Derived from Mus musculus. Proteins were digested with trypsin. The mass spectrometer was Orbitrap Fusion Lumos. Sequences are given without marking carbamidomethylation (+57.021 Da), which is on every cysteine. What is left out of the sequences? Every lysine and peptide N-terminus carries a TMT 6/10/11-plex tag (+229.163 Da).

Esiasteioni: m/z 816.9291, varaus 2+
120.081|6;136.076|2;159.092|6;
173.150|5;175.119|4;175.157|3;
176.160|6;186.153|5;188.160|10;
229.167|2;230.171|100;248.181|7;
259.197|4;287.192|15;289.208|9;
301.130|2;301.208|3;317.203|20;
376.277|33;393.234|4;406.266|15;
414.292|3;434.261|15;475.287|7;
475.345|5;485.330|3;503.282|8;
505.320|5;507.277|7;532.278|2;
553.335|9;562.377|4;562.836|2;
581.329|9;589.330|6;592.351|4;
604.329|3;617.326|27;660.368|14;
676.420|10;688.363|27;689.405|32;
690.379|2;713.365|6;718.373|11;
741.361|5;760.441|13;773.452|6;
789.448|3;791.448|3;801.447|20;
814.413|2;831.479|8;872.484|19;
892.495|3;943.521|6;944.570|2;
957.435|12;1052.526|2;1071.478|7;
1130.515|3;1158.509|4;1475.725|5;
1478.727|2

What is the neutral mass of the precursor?
Neutral mass = 2 × (m/z − 1.00728) = 1631.844 Da.

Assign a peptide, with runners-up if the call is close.
#1 GFFCTDNSVK - secure

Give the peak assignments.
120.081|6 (F immonium);136.076|2 (n/a);159.092|6 (n/a);
173.150|5 (n/a);175.119|4 (n/a);175.157|3 (n/a);
176.160|6 (n/a);186.153|5 (n/a);188.160|10 (n/a);
229.167|2 (n/a);230.171|100 (intact tag);248.181|7 (n/a);
259.197|4 (a1+);287.192|15 (b1+);289.208|9 (n/a);
301.130|2 (n/a);301.208|3 (n/a);317.203|20 (n/a);
376.277|33 (y1+);393.234|4 (n/a);406.266|15 (a2+);
414.292|3 (n/a);434.261|15 (b2+);475.287|7 (n/a);
475.345|5 (y2+);485.330|3 (n/a);503.282|8 (n/a);
505.320|5 (n/a);507.277|7 (n/a);532.278|2 (n/a);
553.335|9 (a3+);562.377|4 (y3+);562.836|2 (n/a);
581.329|9 (b3+);589.330|6 (n/a);592.351|4 (n/a);
604.329|3 (n/a);617.326|27 (n/a);660.368|14 (n/a);
676.420|10 (y4+);688.363|27 (n/a);689.405|32 (n/a);
690.379|2 (n/a);713.365|6 (a4+);718.373|11 (n/a);
741.361|5 (b4+);760.441|13 (n/a);773.452|6 (n/a);
789.448|3 (n/a);791.448|3 (y5+);801.447|20 (n/a);
814.413|2 (n/a);831.479|8 (n/a);872.484|19 (n/a);
892.495|3 (y6+);943.521|6 (n/a);944.570|2 (n/a);
957.435|12 (b6+);1052.526|2 (y7+);1071.478|7 (b7+);
1130.515|3 (a8+);1158.509|4 (b8+);1475.725|5 (n/a);
1478.727|2 (n/a)
Likely also present: SWNALAAPSEK, charge 2, m/z 816.46; its peaks: 503.282: b2+; 505.320: y2+; 592.351: y3+; 617.326: b3+; 688.363: b4+; 689.405: y4+; 760.441: y5+; 801.447: b5+; 831.479: y6+; 872.484: b6+; 943.521: b7+